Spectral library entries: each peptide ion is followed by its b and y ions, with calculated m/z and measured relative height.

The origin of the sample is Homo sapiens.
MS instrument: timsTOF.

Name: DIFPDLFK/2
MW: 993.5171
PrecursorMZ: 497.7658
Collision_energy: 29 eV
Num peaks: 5
407.265 66 y3
473.239 42 b4
522.292 50 y4
619.345 100 y5
766.413 54 y6

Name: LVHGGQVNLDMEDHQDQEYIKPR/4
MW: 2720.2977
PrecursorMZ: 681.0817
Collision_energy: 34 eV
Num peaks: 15
350.219 58 b3
403.219 66 b8++
464.262 52 b5
467.261 91 y7++
513.351 67 y4
592.320 88 b6
691.389 71 b7
714.847 79 y11++
805.432 45 b8
805.457 18 y6
844.888 100 y13++
933.515 19 y7
1023.453 65 b18++
1033.542 48 b10
1176.601 57 y9

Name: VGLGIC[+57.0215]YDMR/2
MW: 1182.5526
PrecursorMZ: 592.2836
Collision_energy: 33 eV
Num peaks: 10
306.159 81 y2
327.203 68 b4
421.186 63 y3
584.250 100 y4
744.280 66 y5
857.364 58 y6
878.408 20 b8
914.386 45 y7
1027.470 24 y8
1084.491 54 y9

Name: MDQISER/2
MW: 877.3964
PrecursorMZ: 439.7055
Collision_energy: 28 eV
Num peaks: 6
304.162 13 y2
375.133 12 b3
391.194 22 y3
504.278 15 y4
704.292 18 b6
747.363 100 y6